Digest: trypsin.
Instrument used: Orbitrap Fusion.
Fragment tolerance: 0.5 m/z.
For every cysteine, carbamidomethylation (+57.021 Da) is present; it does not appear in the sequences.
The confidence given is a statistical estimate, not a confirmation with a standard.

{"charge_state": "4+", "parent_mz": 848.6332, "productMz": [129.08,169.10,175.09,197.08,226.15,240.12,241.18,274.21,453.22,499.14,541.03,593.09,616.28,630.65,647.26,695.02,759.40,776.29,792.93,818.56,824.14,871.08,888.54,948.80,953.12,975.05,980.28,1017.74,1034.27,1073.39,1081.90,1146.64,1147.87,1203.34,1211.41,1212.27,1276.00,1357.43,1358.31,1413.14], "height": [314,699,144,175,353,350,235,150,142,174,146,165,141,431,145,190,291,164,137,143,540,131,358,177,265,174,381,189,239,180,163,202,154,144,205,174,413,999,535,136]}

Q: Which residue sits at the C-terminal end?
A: Arginine, i.e. R.

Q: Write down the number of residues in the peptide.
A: 29 residues in total.

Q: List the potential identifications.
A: GSIPVPKYEEEEEEEEEEGGISTQQCRPR [0.99]

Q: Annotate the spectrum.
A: 175.09 -> y1, 240.12 -> b3-H2O, 630.65 -> y11²⁺, 695.02 -> y12²⁺, 759.40 -> y13²⁺, 824.14 -> y14²⁺, 888.54 -> y15²⁺, 953.12 -> y16²⁺, 980.28 -> y24³⁺, 1017.74 -> y17²⁺, 1081.90 -> y18²⁺, 1146.64 -> y19²⁺, 1211.41 -> y20²⁺ or b11-H2O, 1276.00 -> y21²⁺, 1357.43 -> y22²⁺

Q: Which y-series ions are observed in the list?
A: y1, y11, y12, y13, y14, y15, y16, y17, y18, y19, y21, y22 and y24.